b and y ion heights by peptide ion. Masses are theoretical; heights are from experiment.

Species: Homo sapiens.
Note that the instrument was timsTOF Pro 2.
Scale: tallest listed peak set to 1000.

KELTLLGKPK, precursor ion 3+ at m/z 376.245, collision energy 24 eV
1. 429.282;1000 <y4>
2. 542.366;883 <y5>
3. 490.811;385 <b9^2>
4. 271.687;372 <y5^2>
5. 258.145;301 <b2>
6. 585.361;291 <b5>
7. 883.561;258 <b8>
8. 372.261;253 <y3>
9. 472.277;251 <b4>
10. 371.229;228 <b3>
11. 328.229;225 <y6^2>
12. 869.582;218 <y8>
13. 244.166;203 <y2>
14. 655.450;106 <y6>
15. 756.498;84 <y7>

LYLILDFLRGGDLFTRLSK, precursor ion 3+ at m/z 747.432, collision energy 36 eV
1. 869.482;1000 <b15^2>
2. 869.486;655 <y15^2>
3. 1093.600;630 <y10>
4. 982.570;624 <y17^2>
5. 926.028;582 <y16^2>
6. 1047.591;497 <b18^2>
7. 755.430;442 <y13^2>
8. 503.323;388 <b4>
9. 1036.579;382 <y9>
10. 745.424;370 <b13^2>
11. 812.944;339 <y14^2>
12. 1064.102;61 <y18^2>

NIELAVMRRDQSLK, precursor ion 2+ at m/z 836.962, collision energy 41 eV
1. 475.287;1000 <y4>
2. 927.508;1000 <b8>
3. 590.314;948 <y5>
4. 746.416;753 <y6>
5. 357.177;740 <b3>

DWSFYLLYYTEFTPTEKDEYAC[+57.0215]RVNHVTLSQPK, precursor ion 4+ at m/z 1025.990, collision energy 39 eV
1. 812.361;1000 <b6>
2. 536.214;937 <b4>
3. 1438.758;909 <y12>
4. 1088.509;891 <b8>
5. 302.114;845 <b2>
6. 755.401;746 <y13^2>
7. 1507.222;727 <y25^2>
8. 699.277;691 <b5>
9. 925.445;527 <b7>
10. 389.146;345 <b3>